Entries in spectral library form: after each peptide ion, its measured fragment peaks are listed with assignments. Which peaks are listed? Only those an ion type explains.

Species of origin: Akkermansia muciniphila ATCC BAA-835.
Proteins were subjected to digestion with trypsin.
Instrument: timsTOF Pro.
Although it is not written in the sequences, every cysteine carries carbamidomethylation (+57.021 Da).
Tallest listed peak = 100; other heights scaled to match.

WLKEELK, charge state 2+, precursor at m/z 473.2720
258.143 2 int(KE)
260.197 9 y2+
272.176 36 a2+
300.172 4 b2+
371.230 13 y3-H2O+
372.175 3 int(EEL)
387.188 8 int(KEE)
389.236 6 y3+
411.239 3 b3-NH3+
500.269 24 y4-H2O+
518.280 36 y4+
539.296 2 b4-H2O+
540.282 10 b4-NH3+
557.299 6 b4+
628.361 7 y5-H2O+
646.374 96 y5+
669.320 8 b5-NH3+
686.347 14 b5+
741.446 7 y6-H2O+
759.460 63 y6+
945.540 100 parent+
Match confidence: very strong

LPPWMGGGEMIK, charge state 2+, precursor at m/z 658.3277
391.236 2 y3+
553.259 9 y10++
649.823 5 parent-NH3++
691.340 7 y7+
822.378 7 y8+
1008.464 2 y9+
1105.518 15 y10+
1202.565 100 y11+
1315.649 41 parent+
Match confidence: very strong

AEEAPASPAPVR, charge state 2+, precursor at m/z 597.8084
201.086 1 b2+
312.122 8 b3-H2O+
330.129 19 b3+
354.215 1 y3-NH3+
371.239 3 y3+
401.168 12 b4+
442.275 2 y4+
498.223 1 b5+
522.304 2 y5-NH3+
539.329 23 y5+
626.360 11 y6+
638.285 1 b7-H2O+
656.290 2 b7+
697.395 12 y7+
777.432 1 y8-NH3+
794.450 100 y8+
865.488 18 y9+
976.513 1 y10-H2O+
994.529 7 y10+
Match confidence: very strong

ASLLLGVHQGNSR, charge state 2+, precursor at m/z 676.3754
254.150 4 b3-H2O+
357.247 2 a4+
385.244 7 b4+
427.292 1 int(SLLL)
427.716 2 y8++
433.216 2 y4+
498.329 3 b5+
540.797 2 y10++
555.348 2 b6+
561.269 4 y5+
667.370 4 parent-H2O++
698.331 10 y6+
791.480 2 b8+
797.396 3 y7+
854.422 15 y8+
967.506 12 y9+
1080.591 2 y10+
1193.677 5 y11+
1280.707 1 y12+
1351.739 100 parent+
Match confidence: very strong